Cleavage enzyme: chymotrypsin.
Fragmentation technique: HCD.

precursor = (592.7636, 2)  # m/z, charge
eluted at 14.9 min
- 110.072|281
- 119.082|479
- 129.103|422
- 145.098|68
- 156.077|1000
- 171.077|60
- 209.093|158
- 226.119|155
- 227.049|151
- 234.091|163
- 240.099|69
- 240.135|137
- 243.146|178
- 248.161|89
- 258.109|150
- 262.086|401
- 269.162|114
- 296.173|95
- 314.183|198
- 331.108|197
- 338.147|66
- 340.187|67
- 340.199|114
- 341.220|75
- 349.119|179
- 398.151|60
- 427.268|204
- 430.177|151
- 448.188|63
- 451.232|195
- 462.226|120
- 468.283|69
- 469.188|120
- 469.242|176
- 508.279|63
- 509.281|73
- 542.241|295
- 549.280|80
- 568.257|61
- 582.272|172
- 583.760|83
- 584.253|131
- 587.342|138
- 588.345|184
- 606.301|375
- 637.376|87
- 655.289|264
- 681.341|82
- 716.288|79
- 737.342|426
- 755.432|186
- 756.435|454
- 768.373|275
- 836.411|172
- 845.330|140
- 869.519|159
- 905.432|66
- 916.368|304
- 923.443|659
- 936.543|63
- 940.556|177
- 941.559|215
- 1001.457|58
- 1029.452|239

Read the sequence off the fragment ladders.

Precursor m/z = 592.7636, charge = 2+, neutral mass = 1183.513 Da.

The y ladder begins at 19.018 (water plus a proton) and is read from the C-terminus:
y1 156.077: +137.059 = H
y2 269.162: +113.085 = L/I
y3 340.199: +71.037 = A
y4 469.242: +129.043 = E
y5 606.301: +137.059 = H
y6 737.342: +131.041 = M
y7 836.411: +99.069 = V
y8 923.443: +87.032 = S
Last y ion to MH+: 261.08 = a gap that may be C(+57.02) + T, or M(+15.99) + N (this step gives no order)

From a start of one proton (1.007), the b ions read from the N-terminal end:
b2 262.086: +261.079 = a gap that may be C(+57.02) + T, or M(+15.99) + N (this step gives no order)
b3 349.119: +87.033 = S
b4 448.188: +99.069 = V
b6 716.288: +268.100 = a gap that may be H + M (this step gives no order)
b7 845.330: +129.042 = E
b8 916.368: +71.038 = A
b9 1029.452: +113.084 = L/I
MH+ less water exceeds the last b ion by 137.06, corresponding to H

So far the sequence reads [261.079 Da]SVMHEALH, with masses in place of the unread parts. I and L are not distinguished.

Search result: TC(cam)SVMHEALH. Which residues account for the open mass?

The gap of 261.079 is TC(cam), calculated 261.078.
The whole peptide comes to 1183.511 Da, against 1183.513 measured.

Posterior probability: 99%
What each peak is: 110.072 [imm. H]; 156.077 [y1]; 234.091 [a2]; 262.086 [b2]; 269.162 [y2]; 331.108 [b3-H2O]; 338.147 [int(HEA)]; 340.199 [y3]; 349.119 [b3]; 398.151 [int(MHE)]; 430.177 [b4-H2O]; 448.188 [b4]; 451.232 [y4-H2O]; 462.226 [y8(2+)]; 469.188 [int(MHEA)]; 469.242 [y4]; 542.241 [y9(2+)]; 583.760 [precursor-H2O(2+)]; 584.253 [precursor-NH3(2+)]; 606.301 [y5]; 716.288 [b6]; 737.342 [y6]; 836.411 [y7]; 845.330 [b7]; 905.432 [y8-H2O]; 916.368 [b8]; 923.443 [y8]; 1001.457 [a9]; 1029.452 [b9]